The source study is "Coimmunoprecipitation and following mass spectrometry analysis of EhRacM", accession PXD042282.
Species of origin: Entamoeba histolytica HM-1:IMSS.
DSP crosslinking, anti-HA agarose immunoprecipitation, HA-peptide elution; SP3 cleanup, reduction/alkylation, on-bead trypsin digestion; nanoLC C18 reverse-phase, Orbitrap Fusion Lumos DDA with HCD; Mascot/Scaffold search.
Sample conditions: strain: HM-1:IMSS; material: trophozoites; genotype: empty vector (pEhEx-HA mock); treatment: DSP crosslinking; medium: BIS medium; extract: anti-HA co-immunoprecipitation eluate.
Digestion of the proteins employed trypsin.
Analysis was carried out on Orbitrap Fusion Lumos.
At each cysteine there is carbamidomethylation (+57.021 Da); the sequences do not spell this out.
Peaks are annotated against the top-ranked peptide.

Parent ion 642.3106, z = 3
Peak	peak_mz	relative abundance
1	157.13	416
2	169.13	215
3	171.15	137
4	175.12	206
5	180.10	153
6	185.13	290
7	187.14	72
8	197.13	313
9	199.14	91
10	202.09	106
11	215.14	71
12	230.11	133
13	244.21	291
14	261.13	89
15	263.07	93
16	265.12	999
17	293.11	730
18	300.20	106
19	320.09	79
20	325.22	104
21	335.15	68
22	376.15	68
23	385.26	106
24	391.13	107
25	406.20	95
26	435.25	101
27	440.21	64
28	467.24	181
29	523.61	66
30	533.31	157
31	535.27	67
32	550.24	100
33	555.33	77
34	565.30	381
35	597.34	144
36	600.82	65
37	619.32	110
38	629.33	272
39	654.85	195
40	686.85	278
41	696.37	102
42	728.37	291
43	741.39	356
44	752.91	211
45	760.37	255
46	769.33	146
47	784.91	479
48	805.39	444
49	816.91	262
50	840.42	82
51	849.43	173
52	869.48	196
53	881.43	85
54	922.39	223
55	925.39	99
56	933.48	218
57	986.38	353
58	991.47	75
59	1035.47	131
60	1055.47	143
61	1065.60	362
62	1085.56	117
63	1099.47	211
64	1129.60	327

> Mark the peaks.
y1 +R (175.12); y3 +PI (385.26); y5 +SM(+15.99) (619.32); y7 +GE (805.39); y8 +K (933.48); y8 2+ (467.24); y10 +PV (1129.60); y10 2+ (565.30); y11 2+ +A (600.82); y12 2+ +G (629.33); y13 2+ +D (686.85); y14 2+ +M(+15.99) (760.37); y15 2+ +L (816.91); y16 2+ +E (881.43); b2 +YE (293.11); b3 +L (406.20); y5-CH4SO (555.33); y7-CH4SO (741.39); y8-CH4SO (869.48); y8-CH4SO 2+ (435.25); y10-CH4SO (1065.60); y10-CH4SO 2+ (533.31); y12-CH4SO 2+ (597.34); y13-CH4SO 2+ (654.85); y14-CH4SO 2+ (728.37); y15-CH4SO 2+ (784.91); y16-CH4SO 2+ (849.43); a2 (265.12); int M(+15.99)DG (320.09); int PVK (325.22); int LM(+15.99)D (376.15); int M(+15.99)DGA (391.13)

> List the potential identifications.
YELM(+15.99)DGAPVKGESM(+15.99)PIR
Probability: 99%

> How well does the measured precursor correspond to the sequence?
A theoretical m/z of 642.3096 puts the error at +1.5 ppm.

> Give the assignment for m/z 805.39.
m/z 805.39 is labelled y7, which refers to the last 7 residues (GESMPIR), charge 1+.